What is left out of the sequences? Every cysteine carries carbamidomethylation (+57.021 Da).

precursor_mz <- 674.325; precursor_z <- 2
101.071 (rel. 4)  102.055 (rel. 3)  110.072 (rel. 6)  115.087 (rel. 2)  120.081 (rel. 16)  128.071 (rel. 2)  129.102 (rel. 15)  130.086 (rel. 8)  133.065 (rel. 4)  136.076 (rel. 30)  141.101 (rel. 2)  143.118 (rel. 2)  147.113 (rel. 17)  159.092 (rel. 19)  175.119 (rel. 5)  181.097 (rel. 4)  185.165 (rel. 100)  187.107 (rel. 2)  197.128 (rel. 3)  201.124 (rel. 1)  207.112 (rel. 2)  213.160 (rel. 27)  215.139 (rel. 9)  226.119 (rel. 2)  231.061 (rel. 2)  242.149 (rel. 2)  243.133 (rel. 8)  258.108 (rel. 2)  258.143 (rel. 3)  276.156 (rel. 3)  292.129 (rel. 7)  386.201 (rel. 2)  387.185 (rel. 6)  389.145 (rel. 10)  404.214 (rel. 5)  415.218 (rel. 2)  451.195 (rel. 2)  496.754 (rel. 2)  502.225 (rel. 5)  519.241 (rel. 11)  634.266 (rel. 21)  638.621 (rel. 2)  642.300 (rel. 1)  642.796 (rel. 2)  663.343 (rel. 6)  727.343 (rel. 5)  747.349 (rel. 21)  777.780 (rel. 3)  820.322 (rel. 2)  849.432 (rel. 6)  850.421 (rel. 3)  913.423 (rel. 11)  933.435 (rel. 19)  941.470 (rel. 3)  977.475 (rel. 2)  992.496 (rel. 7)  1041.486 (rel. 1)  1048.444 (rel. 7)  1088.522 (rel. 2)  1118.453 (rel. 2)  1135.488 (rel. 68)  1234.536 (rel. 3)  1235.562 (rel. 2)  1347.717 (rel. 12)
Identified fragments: 101.071: imm Q, 102.055: imm E, 129.102: y1-18, 130.086: y1-17, 147.113: y1, 159.092: imm W, 185.165: a2, 187.107: internal-VS, 213.160: b2, 231.061: internal-DD, 258.108: internal-QE, 258.143: y2-18, 276.156: y2, 386.201: y3-18, 387.185: y3-17, 389.145: internal-SDW, 404.214: y3, 415.218: b4, 519.241: y4, 634.266: y5, 747.349: y6, 933.435: y7, 1118.453: y9-17, 1135.488: y9
Proposed sequence: LVSDWLDDQEK
Assignment confidence: secure, 99%
PTMs: none
Elemental formula: C59H90N14O22
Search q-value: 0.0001
Neutral mass: 1346.635 Da

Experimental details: Sample origin: Danio rerio. Sample conditions: material: larval heads. Digested with trypsin. The spectra were recorded on Q Exactive. Fragment peaks have been charge-reduced to 1+ wherever their charge could be determined.